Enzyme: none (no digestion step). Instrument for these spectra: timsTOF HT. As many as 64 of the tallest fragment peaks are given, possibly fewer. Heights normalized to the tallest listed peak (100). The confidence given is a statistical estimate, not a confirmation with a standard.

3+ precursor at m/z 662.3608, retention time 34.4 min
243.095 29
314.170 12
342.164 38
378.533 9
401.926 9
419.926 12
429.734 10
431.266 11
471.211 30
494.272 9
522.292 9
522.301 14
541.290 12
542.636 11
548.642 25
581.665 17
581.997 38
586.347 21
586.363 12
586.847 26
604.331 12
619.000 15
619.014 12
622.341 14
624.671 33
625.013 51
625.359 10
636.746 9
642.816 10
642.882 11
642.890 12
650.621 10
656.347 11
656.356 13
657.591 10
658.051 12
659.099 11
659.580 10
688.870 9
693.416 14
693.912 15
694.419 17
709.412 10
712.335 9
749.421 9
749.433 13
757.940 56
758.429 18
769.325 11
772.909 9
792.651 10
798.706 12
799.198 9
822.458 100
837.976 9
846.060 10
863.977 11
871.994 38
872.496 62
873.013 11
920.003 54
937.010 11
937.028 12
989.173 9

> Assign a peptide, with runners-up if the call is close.
(ac)-AEVEETLKRLQSQKGVQ (prob. 99%)

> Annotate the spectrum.
y4 (431.266); y9^2+ (522.301); y10^2+ (586.347); y11^2+ (642.890); y12^2+ (693.416); y13^2+ (757.940); y14^2+ (822.458); y14^3+ (548.642); y15^2+ (871.994); y15^3+ (581.665); b2 (243.095); b3 (342.164); b4 (471.211); b16^2+ (920.003); y13-NH3^2+ (749.421); b9-NH3^2+ (541.290); a3 (314.170); precursor-H2O^3+ (656.356); y10^2+ 13C (586.847); y12^2+ 13C (693.912); y12^2+ 13C2 (694.419); y15^2+ 13C (872.496)